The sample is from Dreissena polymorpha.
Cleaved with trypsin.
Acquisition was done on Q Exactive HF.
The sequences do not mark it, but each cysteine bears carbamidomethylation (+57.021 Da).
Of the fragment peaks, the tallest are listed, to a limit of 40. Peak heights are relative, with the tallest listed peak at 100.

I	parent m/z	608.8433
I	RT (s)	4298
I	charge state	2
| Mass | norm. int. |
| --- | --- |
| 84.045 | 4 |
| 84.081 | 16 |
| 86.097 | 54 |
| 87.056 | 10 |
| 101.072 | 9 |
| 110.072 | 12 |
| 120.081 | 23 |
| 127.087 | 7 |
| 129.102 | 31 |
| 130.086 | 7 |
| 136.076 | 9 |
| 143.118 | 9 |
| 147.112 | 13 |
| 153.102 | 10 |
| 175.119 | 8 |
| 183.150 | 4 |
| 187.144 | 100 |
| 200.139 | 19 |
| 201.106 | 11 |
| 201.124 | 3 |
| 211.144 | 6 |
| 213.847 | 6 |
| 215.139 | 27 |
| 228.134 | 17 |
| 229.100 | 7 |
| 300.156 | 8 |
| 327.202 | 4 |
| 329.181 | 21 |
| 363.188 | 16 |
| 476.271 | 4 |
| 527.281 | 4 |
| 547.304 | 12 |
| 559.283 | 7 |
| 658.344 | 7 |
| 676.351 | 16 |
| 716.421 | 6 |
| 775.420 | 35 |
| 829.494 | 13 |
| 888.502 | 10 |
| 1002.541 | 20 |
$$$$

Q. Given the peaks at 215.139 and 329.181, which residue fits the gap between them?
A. They sit 114.042 apart, and that matches asparagine (N) (residue mass 114.043).

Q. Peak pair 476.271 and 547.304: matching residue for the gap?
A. The distance between the peaks is 71.033, which fits the residue mass of alanine (A), 71.037.

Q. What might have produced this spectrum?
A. TLNIVEALSEK (confidence 0.99)

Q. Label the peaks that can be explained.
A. imm. E-H2O at 84.05; imm. K-NH3 at 84.08; imm. L/I at 86.10; imm. N at 87.06; y1-H2O at 129.10; y1-NH3 at 130.09; y1 at 147.11; a2 at 187.14; internal LN-CO at 200.14; internal LS at 201.12; b2 at 215.14; internal LN at 228.13; internal VEA at 300.16; internal NIV at 327.20; b3 at 329.18; y3 at 363.19; y4 at 476.27; y5 at 547.30; y6-H2O at 658.34; y6 at 676.35; y7 at 775.42; y8 at 888.50; y9 at 1002.54

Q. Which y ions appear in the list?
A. y1, y3, y4, y5, y6, y7, y8 and y9.

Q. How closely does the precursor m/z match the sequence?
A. Taking 608.8428 as the calculated m/z, the error equals +0.8 ppm.

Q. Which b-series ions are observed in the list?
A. b2 and b3.

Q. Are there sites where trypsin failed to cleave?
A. Missed cleavages: none.